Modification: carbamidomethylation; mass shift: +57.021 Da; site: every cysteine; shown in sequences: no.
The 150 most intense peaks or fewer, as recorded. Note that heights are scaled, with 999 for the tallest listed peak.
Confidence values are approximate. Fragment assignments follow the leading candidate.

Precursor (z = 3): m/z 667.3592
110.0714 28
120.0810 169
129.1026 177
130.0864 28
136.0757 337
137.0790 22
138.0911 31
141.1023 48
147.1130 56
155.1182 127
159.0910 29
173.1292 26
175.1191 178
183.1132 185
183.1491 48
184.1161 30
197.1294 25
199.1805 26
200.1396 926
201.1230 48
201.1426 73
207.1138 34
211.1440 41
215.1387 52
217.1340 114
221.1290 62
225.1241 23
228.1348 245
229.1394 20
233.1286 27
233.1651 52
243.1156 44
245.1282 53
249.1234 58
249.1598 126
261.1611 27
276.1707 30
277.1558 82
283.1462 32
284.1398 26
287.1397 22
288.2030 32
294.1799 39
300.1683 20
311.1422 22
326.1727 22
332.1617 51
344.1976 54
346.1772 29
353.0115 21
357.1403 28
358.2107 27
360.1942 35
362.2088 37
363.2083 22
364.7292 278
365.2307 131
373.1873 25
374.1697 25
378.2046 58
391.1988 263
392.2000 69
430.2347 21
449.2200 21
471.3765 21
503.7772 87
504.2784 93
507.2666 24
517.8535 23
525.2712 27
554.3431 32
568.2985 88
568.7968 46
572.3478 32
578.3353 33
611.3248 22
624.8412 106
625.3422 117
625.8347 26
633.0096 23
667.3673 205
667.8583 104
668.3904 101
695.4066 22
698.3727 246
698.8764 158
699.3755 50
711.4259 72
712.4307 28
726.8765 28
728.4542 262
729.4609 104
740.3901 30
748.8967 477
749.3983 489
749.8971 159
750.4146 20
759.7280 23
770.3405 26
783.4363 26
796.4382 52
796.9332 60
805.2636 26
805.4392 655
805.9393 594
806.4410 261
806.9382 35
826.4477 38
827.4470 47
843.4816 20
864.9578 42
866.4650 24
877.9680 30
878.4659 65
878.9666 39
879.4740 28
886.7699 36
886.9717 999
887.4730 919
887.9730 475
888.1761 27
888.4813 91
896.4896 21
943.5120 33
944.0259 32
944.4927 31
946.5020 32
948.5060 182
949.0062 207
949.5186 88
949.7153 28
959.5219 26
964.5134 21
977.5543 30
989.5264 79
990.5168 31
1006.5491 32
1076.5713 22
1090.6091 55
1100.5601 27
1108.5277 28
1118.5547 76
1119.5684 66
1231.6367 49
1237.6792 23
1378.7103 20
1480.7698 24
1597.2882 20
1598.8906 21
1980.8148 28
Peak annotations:
| m/z | ion |
|---|---|
| 120.08 | imm(F) |
| 136.08 | imm(Y) |
| 137.08 | imm(Y) M+1 |
| 175.12 | y1 |
| 197.13 | int(LT-H2O) |
| 200.14 | a2 |
| 201.14 | a2 M+1 |
| 215.14 | int(LT) |
| 221.13 | int(TF-CO) |
| 228.13 | b2 |
| 229.14 | b2 M+1 |
| 233.17 | int(FL-CO) |
| 249.12 | int(TF) |
| 249.16 | int(LY-CO) |
| 261.16 | int(FL) |
| 277.16 | int(LY) |
| 344.20 | int(LTF-H2O) |
| 360.19 | int(YLT-H2O) |
| 362.21 | int(LTF) |
| 364.73 | y6^2 |
| 365.23 | y6^2 M+1 |
| 373.19 | b3-H2O |
| 374.17 | b3-NH3 |
| 378.20 | int(YLT) |
| 391.20 | b3 |
| 392.20 | b3 M+1 |
| 503.78 | y8^2 |
| 504.28 | b4 |
| 525.27 | int(YLTF) |
| 568.30 | y9^2 |
| 568.80 | y9^2 M+1 |
| 624.84 | y10^2 |
| 625.34 | y10^2 M+1 |
| 698.37 | y11^2 |
| 698.88 | y11^2 M+1 |
| 699.38 | y11^2 M+2 |
| 711.43 | y6-NH3 |
| 712.43 | y6-NH3 M+1 |
| 728.45 | y6 |
| 729.46 | y6 M+1 |
| 740.39 | y12-NH3^2 |
| 748.90 | y12^2 |
| 749.40 | y12^2 M+1 |
| 749.90 | y12^2 M+2 |
| 796.44 | y13-H2O^2 |
| 796.93 | y13-NH3^2 |
| 805.44 | y13^2 |
| 805.94 | y13^2 M+1 |
| 806.44 | y13^2 M+2 |
| 806.94 | y13^2 M+3 |
| 826.45 | y7-NH3 |
| 843.48 | y7 |
| 877.97 | y14-H2O^2 |
| 878.47 | y14-NH3^2 |
| 878.97 | y14-NH3^2 M+1 |
| 879.47 | y14-NH3^2 M+2 |
| 886.97 | y14^2 |
| 887.47 | y14^2 M+1 |
| 887.97 | y14^2 M+2 |
| 888.48 | y14^2 M+3 |
| 943.51 | y15^2 |
| 989.53 | y8-NH3 |
| 1006.55 | y8 |
| 1118.55 | y9-NH3 |
| 1231.64 | y10-NH3 |
| 1378.71 | y11-NH3 |
Proposed peptide: NLYLTFLEYDGNLLRR, 99%
Modifications: none; Calculated mass: 1999.0527 Da; Error: +1.5 ppm; Share of listed intensity explained: 74%; Backbone bonds with an ion: 11 of 15; Observed mass: 1999.056 Da; Stretches of unproven order: G11-R15

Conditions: The sample: run type: standard. Dissociation method: HCD. Origin: chemical peptide synthesis.